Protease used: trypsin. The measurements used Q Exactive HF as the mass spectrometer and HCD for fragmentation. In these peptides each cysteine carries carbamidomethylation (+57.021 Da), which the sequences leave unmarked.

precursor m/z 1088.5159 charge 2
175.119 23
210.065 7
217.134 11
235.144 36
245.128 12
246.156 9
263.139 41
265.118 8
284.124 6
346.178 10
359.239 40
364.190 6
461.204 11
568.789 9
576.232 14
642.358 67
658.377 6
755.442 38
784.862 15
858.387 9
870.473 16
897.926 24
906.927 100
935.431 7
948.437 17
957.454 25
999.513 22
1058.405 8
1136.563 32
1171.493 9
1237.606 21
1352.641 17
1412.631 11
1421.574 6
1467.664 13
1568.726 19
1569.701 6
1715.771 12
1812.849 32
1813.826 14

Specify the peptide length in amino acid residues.
Number of residues: 19.

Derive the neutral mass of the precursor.
Take the m/z, subtract 1.00728, multiply what remains by 2, and you get 2175.017 Da.

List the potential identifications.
{"VYTPFTDDTHEDLPADIAR": 0.99}

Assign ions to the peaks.
y1 +R 175.119
y2 +A 246.156
y3 +I 359.239
y6 +PAD 642.358
y7 +L 755.442
y8 +D 870.473
y9 +E 999.513
y10 +H 1136.563
y10++ 568.789
y11 +T 1237.606
y12 +D 1352.641
y13 +D 1467.664
y14 +T 1568.726
y14++ 784.862
y15 +F 1715.771
y15++ 858.387
y16 +P 1812.849
y16++ 906.927
y17++ +T 957.454
b2 +VY 263.139
b3 +T 364.190
b12 1421.574
y16-H2O++ 897.926
y17-H2O++ 948.437
b2-H2O 245.128
b3-H2O 346.178
a2 235.144
internal-YT 265.118
internal-PAD 284.124
internal-PFTD 461.204
internal-PFTDD 576.232

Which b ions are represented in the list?
b2, b3 and b12.

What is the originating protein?
Calponin-like protein OV9M (clik-1, Q23050, Caenorhabditis elegans), residues 349 to 367.

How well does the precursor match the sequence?
The calculated m/z comes out at 1088.5133, for an error of +2.4 ppm.

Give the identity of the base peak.
m/z 906.927, ion y16++, the last 16 residues (PFTDDTHEDLPADIAR), charge 2+.